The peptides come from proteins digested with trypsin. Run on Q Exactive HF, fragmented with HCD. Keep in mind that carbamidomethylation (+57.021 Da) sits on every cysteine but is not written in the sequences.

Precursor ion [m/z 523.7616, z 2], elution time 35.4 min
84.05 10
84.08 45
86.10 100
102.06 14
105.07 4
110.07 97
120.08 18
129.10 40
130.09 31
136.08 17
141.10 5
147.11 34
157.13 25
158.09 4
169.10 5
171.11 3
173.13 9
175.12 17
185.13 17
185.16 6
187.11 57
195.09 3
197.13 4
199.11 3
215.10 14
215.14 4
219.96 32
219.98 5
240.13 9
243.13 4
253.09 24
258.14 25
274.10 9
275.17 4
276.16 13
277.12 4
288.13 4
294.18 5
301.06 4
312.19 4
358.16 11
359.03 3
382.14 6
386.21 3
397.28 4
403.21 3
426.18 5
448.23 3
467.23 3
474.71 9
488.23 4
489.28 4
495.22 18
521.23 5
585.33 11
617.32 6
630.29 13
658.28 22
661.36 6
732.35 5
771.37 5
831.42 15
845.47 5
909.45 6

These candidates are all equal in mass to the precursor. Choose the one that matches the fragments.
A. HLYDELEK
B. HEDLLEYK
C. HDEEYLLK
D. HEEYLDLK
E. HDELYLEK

E (HDELYLEK). Compare the matched b and y ions: 5 for A, 4 for B, 4 for C, 2 for D and 8 for E.

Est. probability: 0.99
Marked peaks: 86.10 -> immonium L/I; 110.07 -> immonium H; 84.08 -> immonium K-NH3; 129.10 -> y1-H2O; 147.11 -> y1; 130.09 -> y1-NH3; 258.14 -> y2-H2O; 253.09 -> b2; 658.28 -> b5; 495.22 -> b4; 136.08 -> immonium Y; 102.06 -> immonium E; 276.16 -> y2; 630.29 -> a5; 358.16 -> internal DEL; 84.05 -> immonium E-H2O; 909.45 -> y7; 382.14 -> b3; 771.37 -> b6; 521.23 -> internal DELY; 243.13 -> internal EL; 215.14 -> internal EL-CO; 467.23 -> a4